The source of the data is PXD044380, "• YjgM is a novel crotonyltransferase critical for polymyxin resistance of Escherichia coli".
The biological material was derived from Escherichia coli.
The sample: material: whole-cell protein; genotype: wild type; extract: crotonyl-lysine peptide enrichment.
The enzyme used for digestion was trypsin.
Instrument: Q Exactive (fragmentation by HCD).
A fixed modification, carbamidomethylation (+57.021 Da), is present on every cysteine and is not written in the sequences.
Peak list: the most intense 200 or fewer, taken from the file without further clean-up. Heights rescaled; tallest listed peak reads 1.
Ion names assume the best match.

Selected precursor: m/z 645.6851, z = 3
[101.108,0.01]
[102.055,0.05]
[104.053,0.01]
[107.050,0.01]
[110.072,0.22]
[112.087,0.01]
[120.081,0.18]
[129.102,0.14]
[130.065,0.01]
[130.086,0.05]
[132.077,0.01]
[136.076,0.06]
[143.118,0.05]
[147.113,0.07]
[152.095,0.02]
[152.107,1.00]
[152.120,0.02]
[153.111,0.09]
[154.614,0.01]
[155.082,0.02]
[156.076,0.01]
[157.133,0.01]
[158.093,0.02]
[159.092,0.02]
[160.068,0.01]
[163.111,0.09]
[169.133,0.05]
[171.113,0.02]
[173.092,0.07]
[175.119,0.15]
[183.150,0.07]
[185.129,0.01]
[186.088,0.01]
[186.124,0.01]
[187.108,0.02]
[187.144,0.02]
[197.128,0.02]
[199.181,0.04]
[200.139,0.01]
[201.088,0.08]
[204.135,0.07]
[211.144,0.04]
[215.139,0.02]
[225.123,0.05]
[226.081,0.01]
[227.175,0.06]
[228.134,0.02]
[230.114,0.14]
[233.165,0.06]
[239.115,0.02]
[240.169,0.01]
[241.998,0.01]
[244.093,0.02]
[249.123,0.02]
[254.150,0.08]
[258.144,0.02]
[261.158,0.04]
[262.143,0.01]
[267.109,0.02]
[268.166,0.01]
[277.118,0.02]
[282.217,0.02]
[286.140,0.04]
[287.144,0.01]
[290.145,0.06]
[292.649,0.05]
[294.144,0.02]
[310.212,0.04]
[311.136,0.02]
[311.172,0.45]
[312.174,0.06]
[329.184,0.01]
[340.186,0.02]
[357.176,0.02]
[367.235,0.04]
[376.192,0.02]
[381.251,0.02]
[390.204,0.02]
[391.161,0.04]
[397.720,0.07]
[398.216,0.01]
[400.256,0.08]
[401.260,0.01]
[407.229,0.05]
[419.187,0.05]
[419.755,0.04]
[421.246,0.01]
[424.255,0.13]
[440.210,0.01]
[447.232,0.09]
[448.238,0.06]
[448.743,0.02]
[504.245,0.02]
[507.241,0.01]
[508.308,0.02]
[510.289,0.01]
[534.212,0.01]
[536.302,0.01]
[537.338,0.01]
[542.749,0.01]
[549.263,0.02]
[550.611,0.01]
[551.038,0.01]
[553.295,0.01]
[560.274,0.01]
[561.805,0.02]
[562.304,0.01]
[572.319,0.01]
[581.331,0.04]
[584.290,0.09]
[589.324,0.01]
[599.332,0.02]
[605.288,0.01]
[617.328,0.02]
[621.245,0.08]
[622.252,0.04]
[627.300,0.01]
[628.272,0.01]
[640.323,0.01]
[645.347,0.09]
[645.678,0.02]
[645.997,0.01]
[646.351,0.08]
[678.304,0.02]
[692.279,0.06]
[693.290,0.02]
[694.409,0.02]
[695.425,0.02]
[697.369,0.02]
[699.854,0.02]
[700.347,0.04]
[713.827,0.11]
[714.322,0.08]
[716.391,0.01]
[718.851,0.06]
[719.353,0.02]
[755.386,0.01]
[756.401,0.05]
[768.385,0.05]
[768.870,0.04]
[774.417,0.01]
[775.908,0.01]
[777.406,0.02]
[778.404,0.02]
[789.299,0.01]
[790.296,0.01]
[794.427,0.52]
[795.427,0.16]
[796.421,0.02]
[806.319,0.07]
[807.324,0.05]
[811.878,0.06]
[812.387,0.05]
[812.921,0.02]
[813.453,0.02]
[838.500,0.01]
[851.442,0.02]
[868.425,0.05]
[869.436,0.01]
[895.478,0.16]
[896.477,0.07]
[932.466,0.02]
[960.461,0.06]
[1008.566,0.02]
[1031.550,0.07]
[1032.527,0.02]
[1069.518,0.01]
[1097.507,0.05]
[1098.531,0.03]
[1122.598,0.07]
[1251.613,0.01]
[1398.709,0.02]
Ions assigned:
| m/z | ion |
|---|---|
| 175.119 | y1+ +R |
| 376.192 | y3+ +NS |
| 447.232 | y4+ +A |
| 584.290 | y5+ +H |
| 292.649 | y5++ |
| 697.369 | y6+ +L |
| 794.427 | y7+ +P |
| 397.720 | y7++ |
| 895.478 | y8+ +T |
| 1008.566 | y9+ +L |
| 1122.598 | y10+ +N |
| 561.805 | y10++ |
| 1398.709 | y12+ +FE |
| 699.854 | y12++ |
| 756.401 | y13++ +L |
| 311.172 | b2+ +NK[+68.0262] |
| 424.255 | b3+ +I |
| 537.338 | b4+ +L |
| 813.453 | b6+ +FE |
| 407.229 | b6++ |
| 158.093 | y1-NH3+ |
| 340.186 | y6-H2O++ |
| 777.406 | y7-NH3+ |
| 553.295 | y10-NH3++ |
| 617.328 | y11-H2O++ |
| 294.144 | b2-NH3+ |
| 329.184 | internal NLT |
| 357.176 | internal ENL |
| 390.204 | internal LFE |
| 391.161 | internal FEN |
| 504.245 | internal LFEN |
| 102.055 | imm E |
| 110.072 | imm H |
| 112.087 | imm R-NH3 |
| 120.081 | imm F |
| 312.174 | b2+ 13C |
| 562.304 | y10++ 13C |
| 778.404 | y7-NH3+ 13C |
| 795.427 | y7+ 13C |
| 896.477 | y8+ 13C |
Top hit: NK[+68.0262]ILFENLTPLHANSR
Estimated probability: 0.99
Mods: crotonylation on K2 | Formula: C87H139N25O25 | Mass error: -2.0 ppm | Share of listed intensity explained: 36% | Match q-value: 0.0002 | Protein: Transcription termination factor Rho (rho, P0AG32) | Organism: Escherichia coli | Measured neutral mass: 1934.033 Da | Residues the ladder does not order: N1-K2, F5-E6, N14-S15